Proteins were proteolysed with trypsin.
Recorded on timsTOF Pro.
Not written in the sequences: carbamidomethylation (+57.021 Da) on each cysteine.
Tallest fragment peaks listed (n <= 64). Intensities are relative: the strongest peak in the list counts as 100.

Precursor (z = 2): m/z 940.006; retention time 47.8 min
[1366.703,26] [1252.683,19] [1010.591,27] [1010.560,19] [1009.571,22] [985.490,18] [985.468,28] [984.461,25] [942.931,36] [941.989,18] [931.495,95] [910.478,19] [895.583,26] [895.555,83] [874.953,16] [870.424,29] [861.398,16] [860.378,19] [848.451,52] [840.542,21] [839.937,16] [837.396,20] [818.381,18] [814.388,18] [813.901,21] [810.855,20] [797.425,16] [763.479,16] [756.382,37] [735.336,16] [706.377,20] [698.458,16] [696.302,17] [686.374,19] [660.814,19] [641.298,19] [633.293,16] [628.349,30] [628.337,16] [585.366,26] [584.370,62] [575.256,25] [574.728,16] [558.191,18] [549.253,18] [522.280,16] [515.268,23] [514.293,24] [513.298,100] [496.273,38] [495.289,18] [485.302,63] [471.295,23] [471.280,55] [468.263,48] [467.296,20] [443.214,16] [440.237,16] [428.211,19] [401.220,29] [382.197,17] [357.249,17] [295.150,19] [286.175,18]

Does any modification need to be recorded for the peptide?
Negative.

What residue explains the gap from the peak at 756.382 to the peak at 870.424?
For a gap of 114.042, the match is asparagine (N), with residue mass 114.043.

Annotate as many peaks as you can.
y3+ (357.249); y4+ (471.295); y5+ (584.370); y8+ (895.555); y11+ (1252.683); y12+ (1366.703); y14++ (797.425); b3+ (286.175); b5+ (513.298); b7+ (756.382); b8+ (870.424); b9+ (984.461); b5-H2O+ (495.289); b5-NH3+ (496.273); a5+ (485.302); prec-NH3++ (931.495); b9+ isotope (985.468)

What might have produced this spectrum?
ALTNINENNPTLLNPIK - very strong, 99%

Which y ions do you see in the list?
y3, y4, y5, y8, y11, y12 and y14.

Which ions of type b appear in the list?
b3, b5, b7, b8 and b9.

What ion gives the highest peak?
The ion b5+ accounts for m/z 513.298: the first 5 residues (ALTNI), charge 1+.

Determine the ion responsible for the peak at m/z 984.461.
The peak at m/z 984.461 is b9+: the first 9 residues (ALTNINENN), charge 1+.